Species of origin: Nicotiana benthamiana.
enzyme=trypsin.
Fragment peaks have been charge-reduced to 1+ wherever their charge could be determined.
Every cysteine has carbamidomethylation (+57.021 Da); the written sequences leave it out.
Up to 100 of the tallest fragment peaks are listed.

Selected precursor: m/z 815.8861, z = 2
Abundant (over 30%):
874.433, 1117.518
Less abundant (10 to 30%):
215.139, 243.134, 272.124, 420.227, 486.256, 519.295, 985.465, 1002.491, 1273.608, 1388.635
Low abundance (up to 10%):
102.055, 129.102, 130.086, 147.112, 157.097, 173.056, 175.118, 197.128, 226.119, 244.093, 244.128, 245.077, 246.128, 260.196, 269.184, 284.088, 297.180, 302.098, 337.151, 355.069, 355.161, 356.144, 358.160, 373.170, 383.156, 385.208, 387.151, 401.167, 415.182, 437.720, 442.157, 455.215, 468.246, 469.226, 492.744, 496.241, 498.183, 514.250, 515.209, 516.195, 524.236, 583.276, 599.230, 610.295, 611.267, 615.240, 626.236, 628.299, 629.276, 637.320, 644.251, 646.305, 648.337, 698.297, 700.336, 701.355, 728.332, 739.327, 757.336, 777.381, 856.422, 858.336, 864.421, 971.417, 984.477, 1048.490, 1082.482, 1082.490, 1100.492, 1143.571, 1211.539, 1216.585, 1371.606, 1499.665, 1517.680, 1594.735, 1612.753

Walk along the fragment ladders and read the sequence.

Precursor neutral mass is 1629.758 Da (m/z 815.8861, charge state 2+).

Reading from the C-terminal end, the y series starts at water plus a proton (19.018):
y1 147.112: +128.094 = K
y2 260.196: +113.084 = L/I
y3 420.227: +160.031 = C(+57.02)
y4 519.295: +99.068 = V
y5 648.337: +129.042 = E
y6 777.381: +129.044 = E
y7 874.433: +97.052 = P
y8 1002.491: +128.058 = Q
y9 1117.518: +115.027 = D
y10 1216.585: +99.067 = V
y11 1273.608: +57.023 = G
y12 1388.635: +115.027 = D
y13 1517.680: +129.045 = E
Spacing between the final y ion and MH+: 113.08 = L/I

b series, read from the N-terminus, starting from a proton (1.007):
b2 243.134: +242.127 = tentatively E + L/I, or K + N, order unknown
b3 358.160: +115.026 = D
b4 415.182: +57.022 = G
b5 514.250: +99.068 = V
b6 629.276: +115.026 = D
b7 757.336: +128.060 = Q
b? 1211.539: +454.203 = an open gap
Remaining mass between the last b ion and MH+ - H2O: 401.22 = an open gap

IEDGVDQPEEVCIK matches; calculated mass 1629.756 Da. The mass differences alone cannot distinguish L from I.

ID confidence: 0.99
Annotated peaks:
| m/z | ion |
|---|---|
| 102.055 | imm. E |
| 129.102 | y1-18 |
| 130.086 | y1-17 |
| 147.112 | y1 |
| 157.097 | int. GV |
| 173.056 | int. DG |
| 215.139 | a2 |
| 226.119 | int. QP |
| 243.134 | b2 |
| 244.093 | int. DQ |
| 245.077 | int. ED |
| 260.196 | y2 |
| 272.124 | int. DGV |
| 284.088 | int. EDG-18 |
| 302.098 | int. EDG |
| 337.151 | int. QPE-18 |
| 355.161 | int. QPE |
| 356.144 | int. PEE |
| 358.160 | b3 |
| 387.151 | int. DGVD |
| 401.167 | int. EDGV |
| 415.182 | b4 |
| 420.227 | y3 |
| 437.720 | y7^2 |
| 455.215 | int. PEEV |
| 486.256 | a5 |
| 492.744 | y8-18^2 |
| 496.241 | b5-18 |
| 514.250 | b5 |
| 519.295 | y4 |
| 611.267 | b6-18 |
| 615.240 | int. PEEVC |
| 628.299 | y11-18^2 |
| 629.276 | b6 |
| 648.337 | y5 |
| 728.332 | int. PEEVCI |
| 739.327 | b7-18 |
| 757.336 | b7 |
| 777.381 | y6 |
| 856.422 | y7-18 |
| 874.433 | y7 |
| 984.477 | y8-18 |
| 985.465 | y8-17 |
| 1002.491 | y8 |
| 1100.492 | y9-17 |
| 1117.518 | y9 |
| 1211.539 | b11 |
| 1216.585 | y10 |
| 1273.608 | y11 |
| 1371.606 | y12-17 |
| 1388.635 | y12 |
| 1499.665 | y13-18 |
| 1517.680 | y13 |